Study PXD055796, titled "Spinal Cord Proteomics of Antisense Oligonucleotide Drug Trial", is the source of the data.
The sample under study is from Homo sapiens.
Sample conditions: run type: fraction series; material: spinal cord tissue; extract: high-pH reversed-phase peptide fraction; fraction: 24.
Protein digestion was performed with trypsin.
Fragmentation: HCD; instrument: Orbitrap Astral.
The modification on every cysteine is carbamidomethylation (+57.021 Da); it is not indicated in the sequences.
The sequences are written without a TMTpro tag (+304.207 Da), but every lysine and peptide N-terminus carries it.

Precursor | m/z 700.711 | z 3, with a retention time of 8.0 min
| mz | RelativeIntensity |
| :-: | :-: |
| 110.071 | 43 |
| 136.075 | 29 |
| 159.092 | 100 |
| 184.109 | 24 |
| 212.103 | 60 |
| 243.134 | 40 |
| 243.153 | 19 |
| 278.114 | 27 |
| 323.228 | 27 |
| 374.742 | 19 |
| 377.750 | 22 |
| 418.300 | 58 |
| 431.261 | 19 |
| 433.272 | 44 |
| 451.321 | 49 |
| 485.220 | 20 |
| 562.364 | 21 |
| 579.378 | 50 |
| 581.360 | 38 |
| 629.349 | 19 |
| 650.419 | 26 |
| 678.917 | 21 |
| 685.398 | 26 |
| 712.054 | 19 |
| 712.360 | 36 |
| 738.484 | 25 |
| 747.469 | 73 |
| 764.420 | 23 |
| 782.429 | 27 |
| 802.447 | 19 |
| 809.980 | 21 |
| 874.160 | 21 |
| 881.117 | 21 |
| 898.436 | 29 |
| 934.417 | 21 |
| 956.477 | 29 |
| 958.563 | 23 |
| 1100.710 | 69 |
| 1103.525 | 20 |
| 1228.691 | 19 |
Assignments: y1 at 451.321, y2 at 579.378, y3 at 650.419, y4 at 747.469, y5++ at 431.261, y6 at 958.563, b1 at 418.300, b2 at 581.360, b5 at 956.477, Imm-Y at 136.075, Imm-W at 159.092
Candidate: IYNCTWPNPAQK - very high
PTMs: only the fixed ones
Cleavages seen: 9 of 11
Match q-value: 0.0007
Source protein: Inositol 1,4,5-trisphosphate-gated calcium channel ITPR2 (ITPR2, Q14571)
Residues: 1519-1530